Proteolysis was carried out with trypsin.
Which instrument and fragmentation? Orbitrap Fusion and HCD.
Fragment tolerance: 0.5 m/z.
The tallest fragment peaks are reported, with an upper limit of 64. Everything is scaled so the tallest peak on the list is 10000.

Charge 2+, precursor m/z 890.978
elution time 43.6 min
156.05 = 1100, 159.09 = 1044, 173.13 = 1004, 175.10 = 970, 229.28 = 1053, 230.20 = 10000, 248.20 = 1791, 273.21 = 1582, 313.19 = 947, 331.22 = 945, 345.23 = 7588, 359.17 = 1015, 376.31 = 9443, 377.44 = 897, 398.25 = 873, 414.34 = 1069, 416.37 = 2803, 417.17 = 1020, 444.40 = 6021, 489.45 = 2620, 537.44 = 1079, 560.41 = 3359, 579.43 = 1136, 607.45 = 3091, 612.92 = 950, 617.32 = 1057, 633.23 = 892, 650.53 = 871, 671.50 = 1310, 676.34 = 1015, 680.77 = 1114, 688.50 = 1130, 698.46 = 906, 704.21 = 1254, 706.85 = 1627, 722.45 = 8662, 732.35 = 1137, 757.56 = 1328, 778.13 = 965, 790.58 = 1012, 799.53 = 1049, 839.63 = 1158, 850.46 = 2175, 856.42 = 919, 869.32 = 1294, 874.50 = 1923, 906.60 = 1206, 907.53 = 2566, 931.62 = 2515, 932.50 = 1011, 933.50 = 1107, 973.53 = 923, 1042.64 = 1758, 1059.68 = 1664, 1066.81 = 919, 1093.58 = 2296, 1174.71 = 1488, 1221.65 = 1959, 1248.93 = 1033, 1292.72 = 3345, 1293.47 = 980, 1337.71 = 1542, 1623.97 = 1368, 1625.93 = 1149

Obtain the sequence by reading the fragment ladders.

Precursor m/z 890.978, charge 2+, neutral mass 1779.941 Da.

We read the y series from the C-terminus, starting from water plus a proton (19.018):
y1 376.31: +357.29 = K(+229.16)
y2 489.45: +113.14 = L/I
y3 560.41: +70.96 = A
y4 688.50: +128.09 = Q
y? 874.50: +186.00 = a gap consistent with W, or A + D, or E + G, or S + V
y? 931.62: +57.12 = G
y? 1059.68: +128.06 = Q
y? 1174.71: +115.03 = D
y? 1337.71: +163.00 = Y
Remaining mass between the last y ion and MH+: 443.24 = a gap consistent with D + V, or L/I + T, after taking off the terminal +229.16

From a start of one proton (1.007), the b ions read from the N-terminal end:
b1 345.23: +344.22 = D with the terminal +229.16
b2 444.40: +99.17 = V
b3 607.45: +163.05 = Y
b4 722.45: +115.00 = D
b5 850.46: +128.01 = Q
b6 907.53: +57.07 = G
b? 1093.58: +186.05 = a gap consistent with W, or A + D, or E + G, or S + V
b? 1221.65: +128.07 = Q
b? 1292.72: +71.07 = A
MH+ less water exceeds the last b ion by 470.22, corresponding to a gap consistent with K(+229.16) + L/I

Reading, N- to C-terminus: (tmt)-DVYDQG<186.05>QALK(tmt) (unresolved stretches are given as masses). Each L may be isoleucine.

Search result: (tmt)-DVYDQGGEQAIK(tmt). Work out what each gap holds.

186.05 = GE (calculated 186.064)
Its calculated mass is 1779.941 Da, and the precursor gives 1779.941.

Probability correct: 0.99
Labelled peaks: 345.23: b1; 376.31: y1; 377.44: y1 iso1; 416.37: a2; 444.40: b2; 489.45: y2; 560.41: y3; 579.43: a3; 607.45: b3; 671.50: y4-NH3; 688.50: y4; 722.45: b4; 799.53: y5-H2O; 850.46: b5; 874.50: y6; 907.53: b6; 931.62: y7; 932.50: y7 iso1; 1042.64: y8-NH3; 1059.68: y8; 1093.58: b8; 1174.71: y9; 1221.65: b9; 1292.72: b10; 1337.71: y10